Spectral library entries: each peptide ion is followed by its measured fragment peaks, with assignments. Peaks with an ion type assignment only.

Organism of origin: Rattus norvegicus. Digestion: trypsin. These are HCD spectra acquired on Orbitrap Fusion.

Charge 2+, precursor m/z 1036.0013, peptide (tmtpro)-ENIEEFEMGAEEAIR
120.081=153 (imm. F) / 175.119=1000 (y1) / 288.203=158 (y2) / 305.214=758 (cleaved tag) / 359.240=487 (y3) /
406.262=383 (a1) / 434.257=668 (b1) / 488.282=363 (y4) / 548.299=469 (b2) / 633.390=220 (a3) /
661.382=210 (b3) / 745.382=177 (y7) / 790.427=208 (b4) / 876.423=362 (y8) / 919.467=378 (b5) /
1152.533=279 (y10) / 1153.535=312 (y10 13C) / 1195.576=163 (b7) / 1281.577=142 (y11)
How sure: 0.99

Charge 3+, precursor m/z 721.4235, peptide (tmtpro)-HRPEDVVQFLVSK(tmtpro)
120.081=342 (imm. F) / 305.215=540 (cleaved tag) / 442.273=112 (b1) / 451.320=1000 (y1) / 461.739=263 (b5-NH3^2+) /
470.252=766 (b5^2+) / 519.787=223 (b6^2+) / 538.352=852 (y2) / 569.322=121 (b7^2+) / 633.350=905 (b8^2+) /
637.421=379 (y3) / 706.884=491 (b9^2+) / 707.385=512 (b9^2+ 13C) / 750.506=127 (y4) / 763.426=269 (b10^2+) /
939.497=130 (b5)
How sure: 0.99

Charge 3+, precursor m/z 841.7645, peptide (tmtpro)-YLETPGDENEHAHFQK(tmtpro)
181.108=99 (internal-HA-CO) / 209.103=307 (internal-HA) / 270.109=175 (internal-PGD) / 285.135=181 (internal-HF) / 305.214=414 (cleaved tag) /
356.172=103 (internal-AHF) / 399.151=160 (internal-PGDE) / 432.256=363 (y4^2+) / 440.283=242 (a1) / 451.320=955 (y1) /
467.774=88 (y5^2+) / 468.278=964 (b1) / 513.196=108 (internal-PGDEN) / 536.305=239 (y6^2+) / 561.367=132 (y2-H2O) /
562.352=225 (y2-NH3) / 579.379=741 (y2) / 581.362=570 (b2) / 642.236=116 (internal-PGDENE) / 710.404=598 (b3) /
726.447=1000 (y3) / 793.444=90 (b4-H2O) / 795.374=368 (b11^2+) / 811.452=981 (b4) / 830.892=412 (b12^2+) /
856.920=243 (y12^2+) / 863.505=599 (y4) / 899.423=179 (b13^2+) / 934.543=495 (y5) / 972.957=97 (b14^2+) /
1071.601=97 (y6) / 1080.552=197 (b7) / 1323.637=108 (b9) / 1452.680=264 (b10)
How sure: 0.99

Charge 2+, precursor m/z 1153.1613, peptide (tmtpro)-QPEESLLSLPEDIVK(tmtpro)
199.108=35 (internal-PE-CO) / 201.123=36 (internal-SL) / 227.103=91 (internal-PE) / 305.214=310 (cleaved tag) / 342.129=109 (internal-PED) /
356.145=121 (internal-PEE) / 405.278=234 (a1) / 433.273=1000 (b1) / 443.177=42 (internal-PEES) / 451.320=682 (y1) /
455.213=74 (internal-LPED) / 550.388=234 (y2) / 556.262=35 (internal-PEESL) / 659.368=92 (b3) / 663.472=190 (y3) /
669.344=40 (internal-PEESLL) / 778.499=66 (y4) / 788.412=83 (b4) / 875.442=150 (b5) / 907.541=37 (y5) /
970.515=57 (b6-H2O) / 988.526=150 (b6) / 1004.594=361 (y6) / 1101.608=93 (b7) / 1102.611=120 (b7 13C) /
1117.676=40 (y7) / 1170.630=66 (b8-H2O) / 1188.643=47 (b8) / 1189.646=58 (b8 13C) / 1204.709=38 (y8) /
1283.712=54 (b9-H2O)
How sure: 0.99

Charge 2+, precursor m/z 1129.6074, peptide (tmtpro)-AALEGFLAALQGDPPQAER
175.119=65 (y1) / 305.215=65 (cleaved tag) / 323.171=18 (internal-PPQ) / 348.257=45 (a1) / 376.252=97 (b1) /
394.209=14 (internal-PPQA) / 447.289=90 (b2) / 523.251=28 (internal-PPQAE) / 560.372=61 (b3) / 600.310=11 (y5) /
679.352=27 (y6-H2O) / 680.336=101 (y6-NH3) / 689.414=64 (b4) / 697.362=1000 (y6) / 746.438=48 (b5) /
865.509=31 (a6) / 893.505=63 (b6) / 1006.589=48 (b7) / 1077.625=44 (b8) / 1148.662=25 (b9) /
1561.856=30 (b13)
How sure: 0.99